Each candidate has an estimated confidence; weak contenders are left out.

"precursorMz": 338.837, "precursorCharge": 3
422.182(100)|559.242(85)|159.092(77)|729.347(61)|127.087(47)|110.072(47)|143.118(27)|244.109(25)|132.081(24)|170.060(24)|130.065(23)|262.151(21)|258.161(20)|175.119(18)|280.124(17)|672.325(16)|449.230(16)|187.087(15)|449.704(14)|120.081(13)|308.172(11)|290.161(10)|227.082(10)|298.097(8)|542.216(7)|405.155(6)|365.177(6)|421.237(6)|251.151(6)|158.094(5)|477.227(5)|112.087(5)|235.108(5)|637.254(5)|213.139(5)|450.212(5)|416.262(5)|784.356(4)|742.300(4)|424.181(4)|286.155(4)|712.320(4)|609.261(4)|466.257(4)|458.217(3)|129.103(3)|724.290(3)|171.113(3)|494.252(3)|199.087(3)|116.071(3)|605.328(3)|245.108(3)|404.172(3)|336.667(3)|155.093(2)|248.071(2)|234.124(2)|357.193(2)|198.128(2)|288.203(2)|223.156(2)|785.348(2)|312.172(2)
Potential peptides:
  VWGLHC[Carbamidomethyl]SR [99%]
Formula: C44H67N15O11S
Matched intensity: 70%
Backbone bonds with an ion: 7 of 7
From protein: Transducin beta-like protein 3 (TBL3, Q12788)
Explained peaks:
422.182(100) "y3"|559.242(85) "y4"|159.092(77) "immonium W"|729.347(61) "y6"|127.087(47) "?"|110.072(47) "immonium H"|143.118(27) "int GL-CO"|244.109(25) "int WG"|132.081(24) "?"|170.060(24) "?"|130.065(23) "?"|262.151(21) "y2"|258.161(20) "a2"|175.119(18) "y1"|280.124(17) "y4^2"|672.325(16) "y5"|449.230(16) "?"|187.087(15) "?"|449.704(14) "y7-NH3^2"|120.081(13) "?"|308.172(11) "int GLH"|290.161(10) "?"|227.082(10) "?"|298.097(8) "int HC[Carbamidomethyl]"|542.216(7) "y4-NH3"|405.155(6) "y3-NH3"|365.177(6) "y6^2"|421.237(6) "?"|251.151(6) "int LH"|158.094(5) "y1-NH3"|477.227(5) "?"|112.087(5) "immonium R-NH3"|235.108(5) "?"|637.254(5) "?"|213.139(5) "?"|450.212(5) "?"|416.262(5) "?"|784.356(4) "?"|742.300(4) "?"|424.181(4) "?"|286.155(4) "b2"|712.320(4) "y6-NH3"|609.261(4) "?"|466.257(4) "?"|458.217(3) "y7^2"|129.103(3) "?"|724.290(3) "?"|171.113(3) "int GL"|494.252(3) "int WGLH"|199.087(3) "?"|116.071(3) "?"|605.328(3) "?"|245.108(3) "?"|404.172(3) "y3-H2O"|336.667(3) "y5^2"|155.093(2) "?"|248.071(2) "int C[Carbamidomethyl]S"|234.124(2) "?"|357.193(2) "int WGL"|198.128(2) "?"|288.203(2) "?"|223.156(2) "int LH-CO"|785.348(2) "?"|312.172(2) "?"

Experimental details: The sample was prepared from Homo sapiens. Digestion enzyme: trypsin. Method used for fragmentation: HCD.